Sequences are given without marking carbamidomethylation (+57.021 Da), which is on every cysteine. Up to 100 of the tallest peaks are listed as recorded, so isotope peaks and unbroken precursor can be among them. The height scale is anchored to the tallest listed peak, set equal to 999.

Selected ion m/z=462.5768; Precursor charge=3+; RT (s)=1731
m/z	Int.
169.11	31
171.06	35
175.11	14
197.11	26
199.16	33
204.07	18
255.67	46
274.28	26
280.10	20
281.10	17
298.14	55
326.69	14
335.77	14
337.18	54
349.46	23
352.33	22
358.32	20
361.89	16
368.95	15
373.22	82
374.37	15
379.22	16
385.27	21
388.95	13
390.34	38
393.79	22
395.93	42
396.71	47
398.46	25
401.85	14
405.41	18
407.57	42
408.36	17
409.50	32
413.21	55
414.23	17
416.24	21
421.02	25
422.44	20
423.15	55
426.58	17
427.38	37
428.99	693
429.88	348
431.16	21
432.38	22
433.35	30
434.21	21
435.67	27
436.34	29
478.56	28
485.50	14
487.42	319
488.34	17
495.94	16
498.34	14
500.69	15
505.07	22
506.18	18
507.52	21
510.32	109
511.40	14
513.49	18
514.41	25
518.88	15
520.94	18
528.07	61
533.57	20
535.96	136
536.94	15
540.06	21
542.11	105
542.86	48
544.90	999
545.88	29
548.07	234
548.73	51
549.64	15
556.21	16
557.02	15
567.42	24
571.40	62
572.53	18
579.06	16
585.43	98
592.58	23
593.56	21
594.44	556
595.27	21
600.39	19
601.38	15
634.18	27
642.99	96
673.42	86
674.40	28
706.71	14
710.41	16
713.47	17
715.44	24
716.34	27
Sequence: TPVN(deam)DGKYHVVR [99%]
Molecular formula: C61H96N18O19
Error: -1.0 ppm
Share of listed intensity explained: 60%
Bonds covered: 8 of 11
Neutral mass: 1384.709 Da
Stretches of unproven order: D5-K7, V11-R12
What each peak is: y2 274.28 | y3 373.22 | y4 510.32 | y5 673.42 | y8^2 487.42 | y9^2 544.90 | y10^2 594.44 | y11^2 642.99 | y11^3 428.99 | b2 199.16 | b3 298.14 | b4 413.21 | y9-H2O^2 535.96 | b10-H2O^2 or b10-NH3^2 548.07 | y10-H2O^2 or b6 585.43 | y3 iso1 374.37 | b4 iso1 414.23 | y4 iso1 511.40 | y5 iso1 674.40

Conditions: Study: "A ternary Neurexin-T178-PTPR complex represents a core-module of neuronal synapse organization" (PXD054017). The study covers Mus musculus and Rattus norvegicus. Sample details: material: brain membrane fraction; treatment: affinity purification with anti-NRX3; method: Orbitrap Elite, CID top10. Digest: trypsin. Expect fragment mass errors of up to 0.5 m/z.